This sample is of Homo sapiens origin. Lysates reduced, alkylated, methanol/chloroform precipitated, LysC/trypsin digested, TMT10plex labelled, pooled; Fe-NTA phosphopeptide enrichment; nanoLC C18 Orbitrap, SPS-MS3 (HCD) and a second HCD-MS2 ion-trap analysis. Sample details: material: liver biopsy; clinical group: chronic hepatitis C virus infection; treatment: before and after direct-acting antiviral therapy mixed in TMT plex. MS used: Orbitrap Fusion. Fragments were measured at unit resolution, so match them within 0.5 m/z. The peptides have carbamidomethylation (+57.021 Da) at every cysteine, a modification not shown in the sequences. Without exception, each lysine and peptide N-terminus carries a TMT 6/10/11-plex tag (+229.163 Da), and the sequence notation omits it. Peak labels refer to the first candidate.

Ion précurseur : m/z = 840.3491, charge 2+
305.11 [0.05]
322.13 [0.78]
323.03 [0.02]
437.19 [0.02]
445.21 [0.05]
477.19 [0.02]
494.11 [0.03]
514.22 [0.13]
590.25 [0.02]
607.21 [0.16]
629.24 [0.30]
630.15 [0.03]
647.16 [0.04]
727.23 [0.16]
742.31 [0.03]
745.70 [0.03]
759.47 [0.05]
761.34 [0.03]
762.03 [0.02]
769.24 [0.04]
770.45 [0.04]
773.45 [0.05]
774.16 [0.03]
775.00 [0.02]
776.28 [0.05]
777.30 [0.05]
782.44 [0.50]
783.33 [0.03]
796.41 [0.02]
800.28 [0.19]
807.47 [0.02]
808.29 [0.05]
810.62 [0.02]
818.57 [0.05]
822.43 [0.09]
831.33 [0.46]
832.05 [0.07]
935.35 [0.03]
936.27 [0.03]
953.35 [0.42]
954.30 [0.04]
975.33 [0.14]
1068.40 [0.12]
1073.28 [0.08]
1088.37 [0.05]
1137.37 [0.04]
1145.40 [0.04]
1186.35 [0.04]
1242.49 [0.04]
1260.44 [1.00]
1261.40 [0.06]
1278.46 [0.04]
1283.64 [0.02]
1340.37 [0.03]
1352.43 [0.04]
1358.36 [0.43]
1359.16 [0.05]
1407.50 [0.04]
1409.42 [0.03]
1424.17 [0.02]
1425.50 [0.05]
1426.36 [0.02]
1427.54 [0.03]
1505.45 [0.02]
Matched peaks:
mz,ion
322.13,y2
437.19,y3
494.11,y4
607.21,y5
953.35,y8
1068.40,y9
445.21,b2
727.23,b4
1073.28,b7
1186.35,b8
1358.36,b10
1505.45,b11
305.11,y2-NH3
477.19,y4-NH3
590.25,y5-NH3
776.28,y7-NH3
935.35,y8-H2O
1137.37,y10-H3PO4
514.22,b3-H3PO4
629.24,b4-H3PO4
975.33,b7-H3PO4
1088.37,b8-H3PO4
1145.40,b9-H3PO4
1260.44,b10-H3PO4
1340.37,b10-H2O
1407.50,b11-H3PO4
831.33,prec-H2O^2
630.15,b4-H3PO4+i
954.30,y8+i
1261.40,b10-H3PO4+i
Suggested sequence: SQS[+79.9663]DCGELGDFR
Probability correct: 90%
Alternative assignments: S[+79.9663]QSDCGELGDFR 10%
Modifications: phosphorylation on S3; Elemental formula: C62[13C]4H104N18[15N]O28PS; Error: -1.5 ppm; Explained intensity: 72%; Cleavages seen: 8 of 11; Measured neutral mass: 1678.684 Da; Order taken from the database: S1-Q2, C5-E7